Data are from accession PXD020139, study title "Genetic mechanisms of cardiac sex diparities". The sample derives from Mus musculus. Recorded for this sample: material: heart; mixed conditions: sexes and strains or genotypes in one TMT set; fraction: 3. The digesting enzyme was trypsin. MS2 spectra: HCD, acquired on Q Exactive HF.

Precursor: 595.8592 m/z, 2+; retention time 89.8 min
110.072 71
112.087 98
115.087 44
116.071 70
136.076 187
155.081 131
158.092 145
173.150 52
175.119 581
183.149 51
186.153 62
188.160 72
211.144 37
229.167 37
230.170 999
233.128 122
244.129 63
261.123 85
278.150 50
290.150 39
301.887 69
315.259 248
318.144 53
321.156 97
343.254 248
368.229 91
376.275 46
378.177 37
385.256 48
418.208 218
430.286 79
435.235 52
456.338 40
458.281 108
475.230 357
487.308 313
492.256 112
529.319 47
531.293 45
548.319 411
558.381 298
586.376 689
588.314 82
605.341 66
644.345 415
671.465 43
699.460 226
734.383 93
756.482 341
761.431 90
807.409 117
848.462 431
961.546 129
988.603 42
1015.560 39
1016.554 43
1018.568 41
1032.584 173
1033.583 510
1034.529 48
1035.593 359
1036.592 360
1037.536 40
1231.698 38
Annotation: 230.17 cleaved tag | 586.38 b4 | 175.12 y1 | 848.46 y8 | 475.23 y4-NH3 | 756.48 b6 | 487.31 b3 | 558.38 a4 | 343.25 b1 | 315.26 a1 | 699.46 b5 | 418.21 y3-NH3 | 136.08 imm(Y) | 158.09 y1-NH3 | 155.08 int GP | 233.13 int PY-CO | 492.26 y4 | 112.09 imm(R-NH3) | 321.16 y2-NH3 | 761.43 y7 | 261.12 int PY | 588.31 y5-NH3 | 430.29 b2 | 605.34 y5 | 244.13 int SGV | 318.14 int GPY | 435.24 y3 | 671.47 a5
Proposed peptide: (+229.16)-ISGVIGPYR
Probability correct: 99%
Close rivals: none close
PTMs: a TMT 6/10/11-plex tag on the N-terminus
Chemical formula: C52[13C]4H92N13[15N]O14
Intensity explained: 62%
Bond coverage: 7 of 8
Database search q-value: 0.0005
Measured neutral mass: 1189.704 Da
Another precursor seems to contribute: (+229.16)-LDADYPLR (2+, m/z 596.33): 385.26 y3 | 458.28 b2 | 529.32 b3 | 548.32 y4 | 644.35 b4 | 734.38 y6 | 807.41 b5